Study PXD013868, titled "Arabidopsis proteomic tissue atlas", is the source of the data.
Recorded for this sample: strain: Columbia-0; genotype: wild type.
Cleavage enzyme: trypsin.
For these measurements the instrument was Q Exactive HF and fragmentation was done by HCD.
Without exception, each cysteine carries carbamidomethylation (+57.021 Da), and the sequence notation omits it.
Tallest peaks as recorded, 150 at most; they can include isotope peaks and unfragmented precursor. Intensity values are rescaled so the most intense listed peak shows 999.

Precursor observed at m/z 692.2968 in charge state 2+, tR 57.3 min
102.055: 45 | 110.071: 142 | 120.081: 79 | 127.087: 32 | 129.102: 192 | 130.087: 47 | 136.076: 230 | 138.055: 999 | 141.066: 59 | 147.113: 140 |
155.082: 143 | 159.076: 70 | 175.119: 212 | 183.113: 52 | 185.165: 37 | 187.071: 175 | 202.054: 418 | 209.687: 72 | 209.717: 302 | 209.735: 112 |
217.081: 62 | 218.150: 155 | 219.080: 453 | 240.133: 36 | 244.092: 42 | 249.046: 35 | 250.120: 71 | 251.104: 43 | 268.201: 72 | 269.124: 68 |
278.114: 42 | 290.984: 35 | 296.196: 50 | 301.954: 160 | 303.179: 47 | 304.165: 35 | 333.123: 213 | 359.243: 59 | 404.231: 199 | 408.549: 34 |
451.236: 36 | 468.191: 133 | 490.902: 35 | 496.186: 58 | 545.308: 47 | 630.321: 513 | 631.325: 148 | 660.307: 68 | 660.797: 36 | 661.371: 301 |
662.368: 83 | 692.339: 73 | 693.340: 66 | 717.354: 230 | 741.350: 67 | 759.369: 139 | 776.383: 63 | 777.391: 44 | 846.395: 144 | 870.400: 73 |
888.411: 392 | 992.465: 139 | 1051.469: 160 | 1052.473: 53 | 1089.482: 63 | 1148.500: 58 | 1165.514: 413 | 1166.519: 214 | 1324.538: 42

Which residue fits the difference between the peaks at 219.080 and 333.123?
Between the peaks lies a gap of 114.043, matching asparagine (N), for which the residue mass is 114.043.

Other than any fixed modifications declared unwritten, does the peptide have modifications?
Yes, namely oxidation on M2.

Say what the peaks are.
y1+ = 147.113, y2+ = 218.150, y3+ = 404.231, y5+ = 630.321, y6+ = 759.369, y7+ = 888.411, y8+ = 1051.469, y9+ = 1165.514, b2+ = 219.080, b3+ = 333.123, b4+ = 496.186, y1-H2O+ = 129.102, y1-NH3+ = 130.087, y6-H2O+ = 741.350, y7-H2O+ = 870.400, y9-NH3+ = 1148.500, b2-CH4SO+ = 155.082, b3-CH4SO+ = 269.124, a4+ = 468.191, immonium E = 102.055, immonium Y = 136.076, y5+ isotope = 631.325, y8+ isotope = 1052.473, y9+ isotope = 1166.519

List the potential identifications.
1. AM[+15.9949]NYEEPEWAK [99%]

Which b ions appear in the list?
b2, b3 and b4.

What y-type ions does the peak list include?
y1, y2, y3, y5, y6, y7, y8 and y9.